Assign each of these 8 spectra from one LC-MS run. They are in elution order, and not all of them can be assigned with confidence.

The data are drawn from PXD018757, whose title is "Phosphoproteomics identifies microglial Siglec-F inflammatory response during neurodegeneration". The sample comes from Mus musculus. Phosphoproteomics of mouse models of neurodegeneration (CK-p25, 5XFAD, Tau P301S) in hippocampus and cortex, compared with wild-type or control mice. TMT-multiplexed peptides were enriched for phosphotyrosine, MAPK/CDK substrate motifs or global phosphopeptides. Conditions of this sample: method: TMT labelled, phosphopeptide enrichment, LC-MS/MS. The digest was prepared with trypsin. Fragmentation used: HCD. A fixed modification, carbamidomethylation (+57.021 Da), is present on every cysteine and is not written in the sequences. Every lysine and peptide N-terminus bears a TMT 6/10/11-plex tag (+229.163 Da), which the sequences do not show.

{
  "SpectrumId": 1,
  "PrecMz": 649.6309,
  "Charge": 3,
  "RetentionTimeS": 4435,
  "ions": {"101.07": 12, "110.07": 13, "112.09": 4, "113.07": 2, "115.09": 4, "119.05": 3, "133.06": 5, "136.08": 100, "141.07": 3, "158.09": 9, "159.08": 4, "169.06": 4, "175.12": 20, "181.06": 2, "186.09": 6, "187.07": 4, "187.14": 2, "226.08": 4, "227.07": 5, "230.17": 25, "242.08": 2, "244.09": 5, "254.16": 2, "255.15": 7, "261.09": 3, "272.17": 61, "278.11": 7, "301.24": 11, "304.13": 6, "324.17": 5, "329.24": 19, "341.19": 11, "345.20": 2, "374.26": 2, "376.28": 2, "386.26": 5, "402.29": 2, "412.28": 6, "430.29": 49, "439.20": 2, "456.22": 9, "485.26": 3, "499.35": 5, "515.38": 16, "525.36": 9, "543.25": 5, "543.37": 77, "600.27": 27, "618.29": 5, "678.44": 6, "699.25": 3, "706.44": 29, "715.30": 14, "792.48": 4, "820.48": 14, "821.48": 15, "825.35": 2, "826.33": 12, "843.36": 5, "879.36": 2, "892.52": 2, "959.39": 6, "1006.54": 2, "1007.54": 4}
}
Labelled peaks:
m/z 175.12: y(1)
m/z 272.17: y(2)
m/z 329.24: b(1)
m/z 430.29: b(2)
m/z 543.37: b(3)
m/z 706.44: b(4)
m/z 820.48: b(5)
m/z 1006.54: b(7)
m/z 158.09: y(1)-NH3
m/z 254.16: y(2)-H2O
m/z 255.15: y(2)-NH3
m/z 341.19: y(3)-H3PO4
m/z 456.22: y(4)-H3PO4
m/z 543.25: y(5)-H3PO4
m/z 600.27: y(6)-H3PO4
m/z 715.30: y(7)-H3PO4
m/z 843.36: y(8)-H3PO4
m/z 412.28: b(2)-H2O
m/z 525.36: b(3)-H2O
m/z 301.24: a(1)
m/z 402.29: a(2)
m/z 515.38: a(3)
m/z 678.44: a(4)
m/z 792.48: a(5)
m/z 159.08: AD-CO internal
m/z 186.09: NA internal
m/z 187.07: AD internal
m/z 244.09: DQ internal
m/z 278.11: YN internal
m/z 101.07: Imm-Q
m/z 112.09: Imm-R-NH3
m/z 136.08: Imm-Y
m/z 230.17: intact tag
Likeliest peptide: VTLYNADQDGSDS[Phospho]PR
P(correct): 99%
Other possibilities: -
Observed mass: 1945.871 Da | Order taken from the database: A6-D7, Q8-S13

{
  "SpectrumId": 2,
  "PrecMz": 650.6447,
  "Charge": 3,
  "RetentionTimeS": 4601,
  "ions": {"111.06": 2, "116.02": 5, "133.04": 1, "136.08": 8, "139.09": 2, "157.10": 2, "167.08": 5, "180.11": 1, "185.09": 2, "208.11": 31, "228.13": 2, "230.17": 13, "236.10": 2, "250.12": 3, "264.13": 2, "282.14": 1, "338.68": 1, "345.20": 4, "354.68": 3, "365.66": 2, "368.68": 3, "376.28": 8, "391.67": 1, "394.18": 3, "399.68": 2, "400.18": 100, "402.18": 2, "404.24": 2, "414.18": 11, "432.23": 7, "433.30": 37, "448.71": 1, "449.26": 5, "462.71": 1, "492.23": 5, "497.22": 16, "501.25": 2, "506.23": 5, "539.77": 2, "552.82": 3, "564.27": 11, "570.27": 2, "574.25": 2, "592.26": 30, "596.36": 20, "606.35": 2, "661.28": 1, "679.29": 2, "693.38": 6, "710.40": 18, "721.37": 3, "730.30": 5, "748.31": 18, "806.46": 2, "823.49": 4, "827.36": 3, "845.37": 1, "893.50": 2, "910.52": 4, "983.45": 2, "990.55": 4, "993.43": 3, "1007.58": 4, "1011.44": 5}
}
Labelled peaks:
m/z 376.28: y(1)
m/z 433.30: y(2)
m/z 596.36: y(3)
m/z 710.40: y(4)
m/z 823.49: y(5)
m/z 910.52: y(6)
m/z 1007.58: y(7)
m/z 552.82: y(8)++
m/z 345.20: b(1)
m/z 432.23: b(2)
m/z 592.26: b(3)
m/z 679.29: b(4)
m/z 693.38: y(4)-NH3
m/z 806.46: y(5)-NH3
m/z 893.50: y(6)-NH3
m/z 990.55: y(7)-NH3
m/z 574.25: b(3)-H2O
m/z 661.28: b(4)-H2O
m/z 748.31: b(5)-H3PO4
m/z 845.37: b(6)-H3PO4
m/z 404.24: a(2)
m/z 564.27: a(3)
m/z 157.10: PS-CO internal
m/z 167.08: PS-H2O internal
m/z 185.09: PS internal
m/z 228.13: LN internal
m/z 264.13: PPS-H2O internal
m/z 282.14: PPS internal
m/z 133.04: Imm-C(cam)
m/z 136.08: Imm-Y
m/z 230.17: intact tag
Likeliest peptide: DSCSS[Phospho]PPSLNYGK
P(correct): 98%
Other possibilities: -
Observed mass: 1948.912 Da | Order taken from the database: none

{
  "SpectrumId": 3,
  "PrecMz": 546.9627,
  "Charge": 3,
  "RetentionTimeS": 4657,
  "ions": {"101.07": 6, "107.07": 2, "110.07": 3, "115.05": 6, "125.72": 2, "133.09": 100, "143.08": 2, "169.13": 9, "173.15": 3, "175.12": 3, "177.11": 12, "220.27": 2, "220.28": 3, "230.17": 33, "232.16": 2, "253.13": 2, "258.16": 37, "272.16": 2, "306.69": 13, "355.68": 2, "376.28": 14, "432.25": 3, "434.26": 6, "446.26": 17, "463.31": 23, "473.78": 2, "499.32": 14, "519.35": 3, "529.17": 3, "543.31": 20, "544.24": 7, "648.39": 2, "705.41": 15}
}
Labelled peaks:
m/z 376.28: y(1)
m/z 463.31: y(2)
m/z 232.16: y(2)++
m/z 648.39: y(4)
m/z 705.41: y(5)
m/z 544.24: b(2)
m/z 446.26: b(2)-H3PO4
m/z 543.31: b(3)-H3PO4
m/z 101.07: Imm-Q
m/z 230.17: intact tag
Likeliest peptide: FS[Phospho]PPPVGGQSK
P(correct): 99%
Other possibilities: -
Observed mass: 1637.866 Da | Order taken from the database: F1-S2, P3-V6, G8-Q9

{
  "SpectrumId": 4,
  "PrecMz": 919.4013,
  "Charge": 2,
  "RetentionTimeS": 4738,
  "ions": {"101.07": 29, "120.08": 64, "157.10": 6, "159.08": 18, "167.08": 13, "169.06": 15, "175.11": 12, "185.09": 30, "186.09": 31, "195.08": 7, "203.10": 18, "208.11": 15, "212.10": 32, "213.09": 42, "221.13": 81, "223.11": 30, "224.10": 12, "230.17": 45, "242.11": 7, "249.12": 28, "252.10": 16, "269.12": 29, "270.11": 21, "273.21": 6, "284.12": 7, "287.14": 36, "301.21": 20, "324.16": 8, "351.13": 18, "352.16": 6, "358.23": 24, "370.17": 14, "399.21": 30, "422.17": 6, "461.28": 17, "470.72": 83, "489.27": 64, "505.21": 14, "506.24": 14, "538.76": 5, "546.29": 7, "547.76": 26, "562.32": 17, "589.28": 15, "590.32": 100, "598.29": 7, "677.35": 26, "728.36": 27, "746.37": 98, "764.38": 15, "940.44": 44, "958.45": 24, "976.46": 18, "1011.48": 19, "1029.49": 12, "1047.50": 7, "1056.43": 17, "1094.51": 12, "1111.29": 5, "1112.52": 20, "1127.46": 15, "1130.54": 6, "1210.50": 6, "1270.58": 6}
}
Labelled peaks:
m/z 223.11: y(2)
m/z 324.16: y(3)
m/z 301.21: b(1)
m/z 358.23: b(2)
m/z 489.27: b(3)
m/z 590.32: b(4)
m/z 677.35: b(5)
m/z 1056.43: b(8)
m/z 1127.46: b(9)
m/z 746.37: b(6)-H3PO4
m/z 958.45: b(8)-H3PO4
m/z 1029.49: b(9)-H3PO4
m/z 1130.54: b(10)-H3PO4
m/z 1210.50: b(10)-H2O
m/z 273.21: a(1)
m/z 461.28: a(3)
m/z 562.32: a(4)
m/z 269.12: TGQ-H2O internal
m/z 284.12: PDA internal
m/z 287.14: TGQ internal
m/z 101.07: Imm-Q
m/z 120.08: Imm-F
m/z 230.17: intact tag
Likeliest peptide: AGMTSS[Phospho]PDATTGQTFG
P(correct): 85%
Other possibilities: AGMTSSPDAT[Phospho]TGQTFG (confidence 10%)
Positional isomers that this scan does not fully resolve.
Observed mass: 1836.788 Da | Order taken from the database: S6-D8, T10-Q13, F15-G16

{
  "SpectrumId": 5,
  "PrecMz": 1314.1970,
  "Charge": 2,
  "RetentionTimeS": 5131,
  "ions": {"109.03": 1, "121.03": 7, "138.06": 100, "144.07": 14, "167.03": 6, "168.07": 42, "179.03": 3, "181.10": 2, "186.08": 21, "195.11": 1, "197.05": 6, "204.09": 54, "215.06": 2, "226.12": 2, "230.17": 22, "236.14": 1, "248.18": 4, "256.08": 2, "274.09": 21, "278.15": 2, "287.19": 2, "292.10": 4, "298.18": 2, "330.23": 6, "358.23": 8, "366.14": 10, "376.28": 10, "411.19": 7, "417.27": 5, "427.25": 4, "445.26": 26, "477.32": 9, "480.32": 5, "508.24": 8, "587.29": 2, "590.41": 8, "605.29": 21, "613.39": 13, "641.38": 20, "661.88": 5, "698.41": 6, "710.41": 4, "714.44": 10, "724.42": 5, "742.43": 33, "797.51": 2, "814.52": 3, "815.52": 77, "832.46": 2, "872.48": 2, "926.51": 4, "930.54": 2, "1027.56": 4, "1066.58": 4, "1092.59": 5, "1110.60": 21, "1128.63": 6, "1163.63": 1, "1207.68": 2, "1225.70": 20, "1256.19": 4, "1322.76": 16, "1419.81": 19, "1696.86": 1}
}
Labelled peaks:
m/z 376.28: y(1)
m/z 477.32: y(2)
m/z 590.41: y(3)
m/z 815.52: y(5)
m/z 930.54: y(6)
m/z 1225.70: y(9)
m/z 1322.76: y(10)
m/z 661.88: y(10)++
m/z 1419.81: y(11)
m/z 710.41: y(11)++
m/z 287.19: b(1)
m/z 358.23: b(2)
m/z 445.26: b(3)
m/z 641.38: b(5)
m/z 742.43: b(6)
m/z 926.51: b(8)
m/z 1027.56: b(9)
m/z 797.51: y(5)-H2O
m/z 427.25: b(3)-H2O
m/z 724.42: b(6)-H2O
m/z 1110.60: b(10)-H3PO4
m/z 330.23: a(2)
m/z 417.27: a(3)
m/z 613.39: a(5)
m/z 714.44: a(6)
m/z 195.11: PP internal
m/z 226.12: PQ internal
m/z 298.18: PVT internal
m/z 411.19: PPTD internal
m/z 508.24: PPPTD internal
m/z 605.29: PPPPTD internal
m/z 230.17: intact tag
Likeliest peptide: GASPVTPSTT[Phospho]PPPPTDPQLTK
P(correct): 98%
Other possibilities: -
Observed mass: 2626.379 Da | Order taken from the database: P4-V5, P7-S8, P13-T15, P17-Q18

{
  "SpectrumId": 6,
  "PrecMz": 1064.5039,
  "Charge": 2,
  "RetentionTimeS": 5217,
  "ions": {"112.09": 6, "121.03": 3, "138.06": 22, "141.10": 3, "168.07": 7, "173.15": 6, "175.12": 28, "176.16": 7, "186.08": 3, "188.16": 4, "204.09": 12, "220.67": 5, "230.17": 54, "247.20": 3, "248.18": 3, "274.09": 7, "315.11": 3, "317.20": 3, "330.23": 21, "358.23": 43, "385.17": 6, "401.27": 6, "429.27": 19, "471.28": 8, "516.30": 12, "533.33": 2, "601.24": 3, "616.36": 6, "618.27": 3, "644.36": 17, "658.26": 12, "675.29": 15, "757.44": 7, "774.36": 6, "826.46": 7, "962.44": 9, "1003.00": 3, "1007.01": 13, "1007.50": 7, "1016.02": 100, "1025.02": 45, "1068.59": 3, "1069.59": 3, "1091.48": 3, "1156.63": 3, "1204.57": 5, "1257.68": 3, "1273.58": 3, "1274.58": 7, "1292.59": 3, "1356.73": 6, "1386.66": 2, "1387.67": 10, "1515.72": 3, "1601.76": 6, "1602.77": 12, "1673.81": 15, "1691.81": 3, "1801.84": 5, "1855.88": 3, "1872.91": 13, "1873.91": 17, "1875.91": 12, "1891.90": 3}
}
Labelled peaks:
m/z 175.12: y(1)
m/z 618.27: y(5)
m/z 675.29: y(6)
m/z 774.36: y(7)
m/z 962.44: y(9)
m/z 1091.48: y(10)
m/z 1204.57: y(11)
m/z 358.23: b(1)
m/z 429.27: b(2)
m/z 516.30: b(3)
m/z 644.36: b(4)
m/z 757.44: b(5)
m/z 601.24: y(5)-NH3
m/z 658.26: y(6)-NH3
m/z 1273.58: y(12)-H3PO4
m/z 1601.76: y(15)-H3PO4
m/z 826.46: b(6)-H3PO4
m/z 1068.59: b(8)-H3PO4
m/z 330.23: a(1)
m/z 401.27: a(2)
m/z 616.36: a(4)
m/z 315.11: GPC internal
m/z 112.09: Imm-R-NH3
m/z 230.17: intact tag
m/z 1069.59: b(8)-H3PO4 isotope
Likeliest peptide: QASQLS[Phospho]LESTVGPCGER
P(correct): 99%
Other possibilities: -
Observed mass: 2126.993 Da | Order taken from the database: S9-T10, P13-E16

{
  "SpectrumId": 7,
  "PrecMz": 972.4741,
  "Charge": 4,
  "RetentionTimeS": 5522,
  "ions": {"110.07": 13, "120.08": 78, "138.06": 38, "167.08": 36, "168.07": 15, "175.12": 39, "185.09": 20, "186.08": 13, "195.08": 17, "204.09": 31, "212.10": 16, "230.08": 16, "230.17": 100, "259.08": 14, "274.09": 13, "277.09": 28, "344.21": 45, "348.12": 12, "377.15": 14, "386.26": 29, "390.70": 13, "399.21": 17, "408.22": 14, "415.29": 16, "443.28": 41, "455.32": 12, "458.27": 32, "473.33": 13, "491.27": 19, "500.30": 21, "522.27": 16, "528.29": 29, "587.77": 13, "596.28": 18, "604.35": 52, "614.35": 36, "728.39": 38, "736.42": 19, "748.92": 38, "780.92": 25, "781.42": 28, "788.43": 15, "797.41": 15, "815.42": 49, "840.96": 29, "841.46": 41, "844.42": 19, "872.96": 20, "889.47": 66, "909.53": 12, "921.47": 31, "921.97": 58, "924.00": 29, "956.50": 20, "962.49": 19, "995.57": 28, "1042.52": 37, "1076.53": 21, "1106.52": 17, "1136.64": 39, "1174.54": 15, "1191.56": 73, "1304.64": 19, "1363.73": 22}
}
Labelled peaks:
m/z 175.12: y(1)
m/z 522.27: y(4)
m/z 1106.52: y(10)
m/z 780.92: y(12)++
m/z 872.96: y(14)++
m/z 344.21: b(1)
m/z 443.28: b(2)
m/z 500.30: b(3)
m/z 614.35: b(4)
m/z 728.39: b(5)
m/z 815.42: b(6)
m/z 962.49: b(7)
m/z 1076.53: b(8)
m/z 1191.56: b(9)
m/z 1304.64: b(10)
m/z 458.27: y(4)-CH4SO
m/z 844.42: y(8)-CH4SO
m/z 1042.52: y(10)-CH4SO
m/z 748.92: y(12)-CH4SO++
m/z 840.96: y(14)-CH4SO++
m/z 797.41: b(6)-H2O
m/z 1174.54: b(9)-NH3
m/z 415.29: a(2)
m/z 348.12: M[Oxidation]EA internal
m/z 377.15: FND internal
m/z 120.08: Imm-F
m/z 230.17: intact tag
m/z 781.42: y(12)++ isotope
m/z 841.46: y(14)-CH4SO++ isotope
Likeliest peptide: NVGNNSFNDIM[Oxidation]EANLPS[Phospho]PSPKPTPSSDM[Oxidation]TVR
P(correct): 90%
Other possibilities: NVGNNSFNDIM[Oxidation]EANLPSPS[Phospho]PKPTPSSDM[Oxidation]TVR (confidence 10%)
Positional isomers that this scan does not fully resolve.
Observed mass: 3885.867 Da | Order taken from the database: M11-S17, P18-S19, P20-K21, P22-D27, M28-V30

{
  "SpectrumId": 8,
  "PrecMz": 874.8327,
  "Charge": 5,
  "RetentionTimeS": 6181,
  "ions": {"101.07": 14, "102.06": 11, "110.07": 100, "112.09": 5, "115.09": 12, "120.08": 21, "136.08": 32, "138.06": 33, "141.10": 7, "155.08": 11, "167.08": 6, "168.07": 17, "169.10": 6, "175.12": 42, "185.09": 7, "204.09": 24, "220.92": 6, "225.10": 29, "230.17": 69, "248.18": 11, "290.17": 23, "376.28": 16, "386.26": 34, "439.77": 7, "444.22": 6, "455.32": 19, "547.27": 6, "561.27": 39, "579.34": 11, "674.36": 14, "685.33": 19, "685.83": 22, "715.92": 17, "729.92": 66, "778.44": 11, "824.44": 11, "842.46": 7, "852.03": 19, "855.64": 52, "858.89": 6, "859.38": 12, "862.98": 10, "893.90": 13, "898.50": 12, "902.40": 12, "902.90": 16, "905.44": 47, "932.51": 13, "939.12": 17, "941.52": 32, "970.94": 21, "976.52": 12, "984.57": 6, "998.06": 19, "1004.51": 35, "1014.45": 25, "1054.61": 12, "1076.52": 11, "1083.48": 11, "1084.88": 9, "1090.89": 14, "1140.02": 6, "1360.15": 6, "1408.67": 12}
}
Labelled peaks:
m/z 175.12: y(1)
m/z 579.34: y(4)
m/z 290.17: y(4)++
m/z 547.27: y(10)++
m/z 685.33: y(12)++
m/z 859.38: y(22)+++
m/z 561.27: b(3)
m/z 674.36: b(4)
m/z 905.44: b(7)
m/z 1004.51: b(8)
m/z 729.92: b(10)++
m/z 778.44: b(11)++
m/z 941.52: b(15)++
m/z 998.06: b(16)++
m/z 1054.61: b(17)++
m/z 1076.52: y(10)-NH3
m/z 858.89: y(15)-H3PO4++
m/z 902.40: y(16)-H3PO4++
m/z 970.94: y(17)-H3PO4++
m/z 1014.45: y(18)-H3PO4++
m/z 932.51: b(15)-H2O++
m/z 976.52: a(8)
m/z 141.10: PA-CO internal
m/z 155.08: GP internal
m/z 167.08: PS-H2O internal
m/z 169.10: PA internal
m/z 185.09: PS internal
m/z 225.10: HS internal
m/z 455.32: PK internal
m/z 102.06: Imm-E
m/z 110.07: Imm-H
m/z 112.09: Imm-R-NH3
m/z 120.08: Imm-F
m/z 136.08: Imm-Y
m/z 230.17: intact tag
m/z 685.83: y(12)++ isotope
m/z 902.90: y(16)-H3PO4++ isotope
Likeliest peptide: SEDLSSGVPKPPAASILHSHSYS[Phospho]DEFGPSGTDFTRR
P(correct): 80%
Other possibilities: SEDLSSGVPKPPAASILHSHS[Phospho]YSDEFGPSGTDFTRR (confidence 15%)
Positional isomers that this scan does not fully resolve.
Observed mass: 4369.127 Da